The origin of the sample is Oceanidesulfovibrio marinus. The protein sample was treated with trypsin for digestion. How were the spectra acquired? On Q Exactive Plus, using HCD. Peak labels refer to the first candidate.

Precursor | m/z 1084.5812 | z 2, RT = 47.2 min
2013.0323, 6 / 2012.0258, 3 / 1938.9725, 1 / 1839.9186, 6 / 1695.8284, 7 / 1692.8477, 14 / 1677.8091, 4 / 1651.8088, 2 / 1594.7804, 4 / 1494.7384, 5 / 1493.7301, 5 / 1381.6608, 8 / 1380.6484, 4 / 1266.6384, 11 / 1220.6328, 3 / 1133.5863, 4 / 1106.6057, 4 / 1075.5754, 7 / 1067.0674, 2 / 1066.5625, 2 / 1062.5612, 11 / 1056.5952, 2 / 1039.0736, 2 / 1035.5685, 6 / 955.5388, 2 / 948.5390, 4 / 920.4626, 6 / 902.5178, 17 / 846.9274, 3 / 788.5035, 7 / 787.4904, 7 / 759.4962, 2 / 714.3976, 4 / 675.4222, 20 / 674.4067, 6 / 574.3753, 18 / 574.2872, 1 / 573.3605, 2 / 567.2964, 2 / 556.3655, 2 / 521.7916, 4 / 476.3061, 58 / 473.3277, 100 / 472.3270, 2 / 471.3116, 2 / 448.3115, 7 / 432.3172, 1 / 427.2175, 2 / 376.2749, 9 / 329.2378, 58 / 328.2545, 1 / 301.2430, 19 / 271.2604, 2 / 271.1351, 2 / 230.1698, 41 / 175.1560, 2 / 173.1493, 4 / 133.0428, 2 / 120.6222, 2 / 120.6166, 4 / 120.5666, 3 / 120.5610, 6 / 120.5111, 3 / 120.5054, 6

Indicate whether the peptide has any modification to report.
Affirmative: a TMT 6/10/11-plex tag on the N-terminus, carbamidomethylation on C7, carbamidomethylation on C10 and a TMT 6/10/11-plex tag on K15.

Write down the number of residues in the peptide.
Peptide length = 15 residues.

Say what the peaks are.
376.2749  y1 +K[+229.1629]
473.3277  y2 +P
574.3753  y3 +T
675.4222  y4 +T
788.5035  y5 +I
948.5390  y6 +C[+57.0215]
1035.5685  y7 +S
1106.6057  y8 +A
1266.6384  y9 +C[+57.0215]
1381.6608  y10 +D
1494.7384  y11 +L
1692.8477  y13 +PT
846.9274  y13^2
1839.9186  y14 +F
920.4626  y14^2
329.2378  b1 +[+229.1629]-V
476.3061  b2 +F
573.3605  b3 +P
674.4067  b4 +T
787.4904  b5 +L
902.5178  b6 +D
1133.5863  b8 +C[+57.0215]A
1380.6484  b10 +SC[+57.0215]
1493.7301  b11 +I
1594.7804  b12 +T
1695.8284  b13 +T
556.3655  y3-H2O
1677.8091  b13-H2O
301.2430  a1
448.3115  a2
759.4962  a5
1075.5754  parent-H2O^2
427.2175  internal PTLD
133.0428  imm C(cam)
230.1698  cleaved tag

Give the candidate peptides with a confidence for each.
[+229.1629]-VFPTLDC[+57.0215]ASC[+57.0215]ITTPK[+229.1629]
Chance of being right: 99%

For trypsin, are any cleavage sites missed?
No missed cleavages.

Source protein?
CoB--CoM heterodisulfide reductase iron-sulfur subunit A family protein (DQK91_16370, A0A6P1ZHA7), residues 53 to 67.

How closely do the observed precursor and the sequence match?
Calculated m/z: 1084.5784; error: +2.6 ppm.